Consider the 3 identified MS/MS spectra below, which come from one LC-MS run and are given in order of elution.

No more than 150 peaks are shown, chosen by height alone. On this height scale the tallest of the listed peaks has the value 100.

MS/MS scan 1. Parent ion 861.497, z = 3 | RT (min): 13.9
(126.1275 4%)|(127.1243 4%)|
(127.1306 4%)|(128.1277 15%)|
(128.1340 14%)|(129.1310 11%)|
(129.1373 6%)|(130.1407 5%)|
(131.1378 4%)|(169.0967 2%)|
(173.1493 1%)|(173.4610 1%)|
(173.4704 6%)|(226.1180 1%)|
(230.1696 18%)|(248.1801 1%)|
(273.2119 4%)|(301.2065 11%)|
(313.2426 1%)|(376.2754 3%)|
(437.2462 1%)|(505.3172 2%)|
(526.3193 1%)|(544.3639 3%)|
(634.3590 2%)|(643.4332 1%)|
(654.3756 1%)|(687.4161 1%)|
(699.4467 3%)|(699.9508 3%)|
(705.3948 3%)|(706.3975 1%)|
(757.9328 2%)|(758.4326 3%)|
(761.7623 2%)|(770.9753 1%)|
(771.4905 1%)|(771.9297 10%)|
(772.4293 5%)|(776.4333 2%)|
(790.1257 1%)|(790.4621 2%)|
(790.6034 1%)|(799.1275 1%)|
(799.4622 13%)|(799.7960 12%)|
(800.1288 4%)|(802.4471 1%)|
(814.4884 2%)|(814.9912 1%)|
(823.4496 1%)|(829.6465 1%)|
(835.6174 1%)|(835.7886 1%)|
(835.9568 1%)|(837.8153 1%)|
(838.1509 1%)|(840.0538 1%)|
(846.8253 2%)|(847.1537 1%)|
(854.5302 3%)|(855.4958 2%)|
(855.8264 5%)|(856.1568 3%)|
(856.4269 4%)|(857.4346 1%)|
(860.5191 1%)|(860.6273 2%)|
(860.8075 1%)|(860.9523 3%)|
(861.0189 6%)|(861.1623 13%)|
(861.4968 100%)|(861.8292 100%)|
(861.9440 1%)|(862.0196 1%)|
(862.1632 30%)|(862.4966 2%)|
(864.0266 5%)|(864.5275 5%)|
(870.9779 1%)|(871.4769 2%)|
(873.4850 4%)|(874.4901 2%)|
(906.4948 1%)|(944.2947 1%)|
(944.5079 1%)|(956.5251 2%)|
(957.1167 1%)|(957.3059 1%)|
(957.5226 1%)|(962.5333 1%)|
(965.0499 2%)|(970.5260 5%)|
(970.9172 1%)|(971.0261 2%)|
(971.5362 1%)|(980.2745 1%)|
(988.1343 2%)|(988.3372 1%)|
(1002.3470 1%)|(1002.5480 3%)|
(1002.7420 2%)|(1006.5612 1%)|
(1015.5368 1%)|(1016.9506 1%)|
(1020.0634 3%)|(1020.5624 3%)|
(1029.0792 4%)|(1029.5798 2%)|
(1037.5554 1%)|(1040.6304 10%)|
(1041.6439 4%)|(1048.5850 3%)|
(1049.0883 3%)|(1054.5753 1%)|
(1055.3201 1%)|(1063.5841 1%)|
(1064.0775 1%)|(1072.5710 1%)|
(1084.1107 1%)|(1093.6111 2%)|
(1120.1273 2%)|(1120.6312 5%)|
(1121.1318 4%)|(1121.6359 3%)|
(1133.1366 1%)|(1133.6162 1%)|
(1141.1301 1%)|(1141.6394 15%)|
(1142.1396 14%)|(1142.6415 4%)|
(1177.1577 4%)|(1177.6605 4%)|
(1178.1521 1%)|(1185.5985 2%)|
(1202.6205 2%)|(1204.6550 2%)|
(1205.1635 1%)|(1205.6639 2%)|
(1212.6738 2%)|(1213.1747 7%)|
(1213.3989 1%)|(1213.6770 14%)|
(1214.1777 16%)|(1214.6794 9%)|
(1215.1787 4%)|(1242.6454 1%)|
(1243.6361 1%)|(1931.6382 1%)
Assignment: [TMT6plex]-APQQSDVTEK[TMT6plex]PTAQVK[TMT6plex]PA (firm)
Cleavages seen: 11 of 17
Precursor neutral mass: 2581.469 Da
What each peak is:
y3	544.3639
y4	643.4332
y5	771.4905
y8	1040.6304
y9²⁺	699.4467
y11²⁺	814.4884
y12²⁺	864.0266
y14²⁺	965.0499
y15²⁺	1029.0792
y17²⁺	1141.6394
b1	301.2065
b3	526.3193
b4	654.3756
b6	856.4269
b9	1185.5985
b10²⁺	771.9297
b12²⁺	870.9779
b13²⁺	906.4948
b14²⁺	970.5260
b15²⁺	1020.0634
y2-H2O	169.0967
y16-H2O²⁺	1084.1107
a1	273.2119
prec-H2O³⁺	855.4958
prec-NH3³⁺	855.8264
prec³⁺	861.4968
internal PTAQVK[TMT6plex]	854.5302
intact tag	230.1696
reporter ion	126.1275
reporter ion	127.1243
reporter ion	127.1306
reporter ion	128.1277
reporter ion	128.1340
reporter ion	129.1310
reporter ion	129.1373
reporter ion	130.1407
reporter ion	131.1378
y9²⁺ iso1	699.9508
b10²⁺ iso1	772.4293
y11²⁺ iso1	814.9912
prec-NH3³⁺ iso1	856.1568
b6 iso1	857.4346
prec³⁺ iso1	861.8292
prec³⁺ iso2	862.1632
prec³⁺ iso3	862.4966
y12²⁺ iso1	864.5275
b12²⁺ iso1	871.4769
b14²⁺ iso1	971.0261
b14²⁺ iso2	971.5362
b15²⁺ iso1	1020.5624
y15²⁺ iso1	1029.5798
y17²⁺ iso1	1142.1396
y17²⁺ iso2	1142.6415

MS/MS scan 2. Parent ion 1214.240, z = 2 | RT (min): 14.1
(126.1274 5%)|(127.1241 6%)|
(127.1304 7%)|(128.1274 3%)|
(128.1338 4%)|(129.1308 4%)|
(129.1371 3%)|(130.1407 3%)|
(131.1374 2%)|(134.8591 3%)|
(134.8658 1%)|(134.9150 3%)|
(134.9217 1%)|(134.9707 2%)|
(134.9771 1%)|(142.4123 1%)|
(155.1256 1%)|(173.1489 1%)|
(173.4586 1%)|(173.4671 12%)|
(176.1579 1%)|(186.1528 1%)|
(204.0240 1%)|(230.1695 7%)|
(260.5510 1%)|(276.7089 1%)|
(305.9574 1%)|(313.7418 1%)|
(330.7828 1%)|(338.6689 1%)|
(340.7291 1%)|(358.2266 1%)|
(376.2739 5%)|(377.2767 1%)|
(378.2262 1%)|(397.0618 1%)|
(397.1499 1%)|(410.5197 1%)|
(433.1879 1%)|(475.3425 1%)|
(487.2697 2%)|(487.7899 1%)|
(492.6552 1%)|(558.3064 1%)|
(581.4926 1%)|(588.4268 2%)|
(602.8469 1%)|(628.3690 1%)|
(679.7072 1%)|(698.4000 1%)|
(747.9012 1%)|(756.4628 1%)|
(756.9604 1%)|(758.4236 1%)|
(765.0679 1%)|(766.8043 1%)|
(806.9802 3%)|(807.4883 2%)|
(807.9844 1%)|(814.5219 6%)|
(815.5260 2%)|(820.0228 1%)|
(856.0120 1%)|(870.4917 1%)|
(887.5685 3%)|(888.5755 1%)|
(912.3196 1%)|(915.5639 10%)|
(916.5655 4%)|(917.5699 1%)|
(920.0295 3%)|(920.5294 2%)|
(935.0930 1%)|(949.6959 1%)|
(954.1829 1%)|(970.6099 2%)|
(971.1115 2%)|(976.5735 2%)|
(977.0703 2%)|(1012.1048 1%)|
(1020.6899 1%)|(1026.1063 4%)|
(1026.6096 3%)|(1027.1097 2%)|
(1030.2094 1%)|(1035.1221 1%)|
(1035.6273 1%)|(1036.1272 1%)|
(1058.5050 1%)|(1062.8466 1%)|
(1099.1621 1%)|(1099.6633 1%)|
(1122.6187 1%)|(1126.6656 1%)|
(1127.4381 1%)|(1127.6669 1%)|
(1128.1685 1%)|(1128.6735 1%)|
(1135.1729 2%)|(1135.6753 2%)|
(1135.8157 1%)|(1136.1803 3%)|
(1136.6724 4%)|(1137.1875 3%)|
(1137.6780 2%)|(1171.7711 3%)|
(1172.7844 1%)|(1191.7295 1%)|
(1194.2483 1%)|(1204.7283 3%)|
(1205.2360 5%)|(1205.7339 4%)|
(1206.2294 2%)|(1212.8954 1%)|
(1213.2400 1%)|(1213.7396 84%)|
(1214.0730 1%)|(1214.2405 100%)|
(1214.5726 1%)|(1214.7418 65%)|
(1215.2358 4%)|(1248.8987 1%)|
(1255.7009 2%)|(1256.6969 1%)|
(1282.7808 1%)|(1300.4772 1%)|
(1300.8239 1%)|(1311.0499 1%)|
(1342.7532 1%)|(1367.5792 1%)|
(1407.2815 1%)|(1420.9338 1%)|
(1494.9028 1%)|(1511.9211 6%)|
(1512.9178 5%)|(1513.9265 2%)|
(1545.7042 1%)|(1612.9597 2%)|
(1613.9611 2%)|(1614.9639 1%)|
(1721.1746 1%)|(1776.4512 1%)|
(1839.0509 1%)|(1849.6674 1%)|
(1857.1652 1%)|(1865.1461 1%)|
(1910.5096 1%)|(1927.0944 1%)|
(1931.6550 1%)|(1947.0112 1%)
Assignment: [TMT6plex]-QEAK[TMT6plex]PNEK[TMT6plex]PELVK[TMT6plex] picked at isotope +1 (firm)
Cleavages seen: 10 of 12
Precursor neutral mass: 2426.465 Da (M+1 peak)
What each peak is:
y1	376.2739
y2	475.3425
y3	588.4268
y5	814.5219
y6	1171.7711
y7	1300.8239
y9	1511.9211
y9²⁺	756.4628
y10²⁺	935.0930
y11²⁺	970.6099
y12²⁺	1035.1221
b1	358.2266
b2	487.2697
b3	558.3064
b4	915.5639
b6	1126.6656
b7	1255.7009
b8	1612.9597
b8²⁺	806.9802
b10	1839.0509
b10²⁺	920.0295
b11²⁺	976.5735
b12²⁺	1026.1063
y9-NH3	1494.9028
a4	887.5685
prec-H2O²⁺	1204.7283
prec-NH3²⁺	1205.2360
prec²⁺	1213.7396
internal K[TMT6plex]PNE	698.4000
intact tag	230.1695
reporter ion	126.1274
reporter ion	127.1241
reporter ion	127.1304
reporter ion	128.1274
reporter ion	128.1338
reporter ion	129.1308
reporter ion	129.1371
reporter ion	130.1407
reporter ion	131.1374
y1 iso1	377.2767
y9²⁺ iso1	756.9604
b8²⁺ iso1	807.4883
b8²⁺ iso2	807.9844
y5 iso1	815.5260
a4 iso1	888.5755
b4 iso1	916.5655
b4 iso2	917.5699
b10²⁺ iso1	920.5294
y11²⁺ iso1	971.1115
b11²⁺ iso1	977.0703
b12²⁺ iso1	1026.6096
b12²⁺ iso2	1027.1097
y12²⁺ iso1	1035.6273
y12²⁺ iso2	1036.1272
b6 iso1	1127.6669
b6 iso2	1128.6735
y6 iso1	1172.7844
prec-NH3²⁺ iso1	1205.7339
prec-NH3²⁺ iso2	1206.2294
prec²⁺ iso1	1214.2405
prec²⁺ iso2	1214.7418
prec²⁺ iso3	1215.2358
b7 iso1	1256.6969
y9 iso1	1512.9178
y9 iso2	1513.9265
b8 iso1	1613.9611
b8 iso2	1614.9639

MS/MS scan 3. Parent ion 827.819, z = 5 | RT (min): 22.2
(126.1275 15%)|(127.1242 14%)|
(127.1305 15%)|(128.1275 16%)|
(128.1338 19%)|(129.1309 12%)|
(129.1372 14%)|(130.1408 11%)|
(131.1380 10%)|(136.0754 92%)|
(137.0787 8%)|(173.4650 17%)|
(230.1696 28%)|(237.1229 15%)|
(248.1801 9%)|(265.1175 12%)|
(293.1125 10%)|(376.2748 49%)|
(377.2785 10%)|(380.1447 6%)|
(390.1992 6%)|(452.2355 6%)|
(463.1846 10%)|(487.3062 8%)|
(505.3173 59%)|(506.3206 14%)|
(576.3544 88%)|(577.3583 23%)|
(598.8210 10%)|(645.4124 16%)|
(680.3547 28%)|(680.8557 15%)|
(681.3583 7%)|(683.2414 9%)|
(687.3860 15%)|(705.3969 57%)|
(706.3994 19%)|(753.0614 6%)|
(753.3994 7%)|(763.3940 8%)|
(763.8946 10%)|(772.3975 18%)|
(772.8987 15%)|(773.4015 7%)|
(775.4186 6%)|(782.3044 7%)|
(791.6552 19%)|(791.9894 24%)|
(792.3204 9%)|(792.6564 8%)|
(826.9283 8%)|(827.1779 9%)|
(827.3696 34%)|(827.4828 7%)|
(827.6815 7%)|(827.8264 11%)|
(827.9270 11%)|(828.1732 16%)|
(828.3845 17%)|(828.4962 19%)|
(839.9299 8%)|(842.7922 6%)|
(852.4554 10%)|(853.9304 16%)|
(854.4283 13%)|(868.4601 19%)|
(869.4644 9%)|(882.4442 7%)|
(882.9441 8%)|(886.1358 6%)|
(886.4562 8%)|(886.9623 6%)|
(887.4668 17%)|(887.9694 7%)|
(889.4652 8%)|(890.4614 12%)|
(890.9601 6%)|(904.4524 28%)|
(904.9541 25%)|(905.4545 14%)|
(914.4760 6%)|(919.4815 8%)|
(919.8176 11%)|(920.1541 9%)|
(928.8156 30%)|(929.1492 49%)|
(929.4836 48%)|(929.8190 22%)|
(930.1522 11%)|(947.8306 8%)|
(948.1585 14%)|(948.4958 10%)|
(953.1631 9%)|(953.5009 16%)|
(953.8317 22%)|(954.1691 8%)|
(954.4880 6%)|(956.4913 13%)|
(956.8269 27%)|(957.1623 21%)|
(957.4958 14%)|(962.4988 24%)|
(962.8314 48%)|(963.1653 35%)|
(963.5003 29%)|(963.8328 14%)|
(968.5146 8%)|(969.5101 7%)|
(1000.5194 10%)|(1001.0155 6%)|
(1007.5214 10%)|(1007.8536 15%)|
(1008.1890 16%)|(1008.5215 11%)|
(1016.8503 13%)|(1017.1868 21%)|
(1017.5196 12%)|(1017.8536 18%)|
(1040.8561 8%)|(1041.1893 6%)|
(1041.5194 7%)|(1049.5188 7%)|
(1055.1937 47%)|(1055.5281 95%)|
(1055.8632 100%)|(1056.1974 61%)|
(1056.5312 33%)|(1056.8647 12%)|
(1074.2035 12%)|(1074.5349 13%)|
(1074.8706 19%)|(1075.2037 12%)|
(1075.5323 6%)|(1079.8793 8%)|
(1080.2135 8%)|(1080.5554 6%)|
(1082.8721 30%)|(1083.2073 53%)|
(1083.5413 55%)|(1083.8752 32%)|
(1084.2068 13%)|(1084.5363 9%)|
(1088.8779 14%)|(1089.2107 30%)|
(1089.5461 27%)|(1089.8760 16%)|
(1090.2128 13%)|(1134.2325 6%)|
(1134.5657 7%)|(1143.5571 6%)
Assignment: [TMT6plex]-TGGMGGGRPPVYPSYTPPVRPTVTETYDTYEAEK[TMT6plex] picked at isotope +3 (firm)
Cleavages seen: 17 of 33
Precursor neutral mass: 4134.059 Da (M+3 peak)
What each peak is:
y1	376.2748
y2	505.3173
y3	576.3544
y4	705.3969
y5	868.4601
b8²⁺	452.2355
b9	1000.5194
b11²⁺	598.8210
b12²⁺	680.3547
b14²⁺	772.3975
b15²⁺	853.9304
b16²⁺	904.4524
b20³⁺	753.0614
b25³⁺	928.8156
b26³⁺	962.4988
b27³⁺	1016.8503
b28³⁺	1055.1937
b29³⁺	1088.8779
y2-H2O	487.3062
y4-H2O	687.3860
b14-H2O²⁺	763.3940
internal YT-CO	237.1229
internal YT	265.1175
internal YE	293.1125
internal TYD	380.1447
immonium Y	136.0754
intact tag	230.1696
reporter ion	126.1275
reporter ion	127.1242
reporter ion	127.1305
reporter ion	128.1275
reporter ion	128.1338
reporter ion	129.1309
reporter ion	129.1372
reporter ion	130.1408
reporter ion	131.1380
immonium Y iso1	137.0787
y1 iso1	377.2785
y2 iso1	506.3206
y3 iso1	577.3583
b12²⁺ iso1	680.8557
b12²⁺ iso2	681.3583
y4 iso1	706.3994
b20³⁺ iso1	753.3994
b14-H2O²⁺ iso1	763.8946
b14²⁺ iso1	772.8987
b14²⁺ iso2	773.4015
b15²⁺ iso1	854.4283
y5 iso1	869.4644
b16²⁺ iso1	904.9541
b16²⁺ iso2	905.4545
b25³⁺ iso1	929.1492
b25³⁺ iso2	929.4836
b25³⁺ iso3	929.8190
b26³⁺ iso1	962.8314
b26³⁺ iso2	963.1653
b26³⁺ iso3	963.5003
b27³⁺ iso1	1017.1868
b27³⁺ iso2	1017.5196
b27³⁺ iso3	1017.8536
b28³⁺ iso1	1055.5281
b28³⁺ iso2	1055.8632
b28³⁺ iso3	1056.1974
b29³⁺ iso1	1089.2107
b29³⁺ iso2	1089.5461
b29³⁺ iso3	1089.8760

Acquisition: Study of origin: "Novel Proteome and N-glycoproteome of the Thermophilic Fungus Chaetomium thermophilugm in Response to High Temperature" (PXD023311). Origin (species): Thermochaetoides thermophila. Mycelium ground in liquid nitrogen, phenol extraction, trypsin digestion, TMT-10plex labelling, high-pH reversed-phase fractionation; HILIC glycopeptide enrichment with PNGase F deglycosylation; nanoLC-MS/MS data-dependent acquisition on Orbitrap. Sample details: strain: CGMCC 3.17990; material: mycelium; medium: CCM medium; time: 3 days growth; temperature: 30, 50 and 55 °C mixed in one TMT set; fraction: 3. Digestion enzyme: trypsin. Acquisition: HCD on Q Exactive Plus.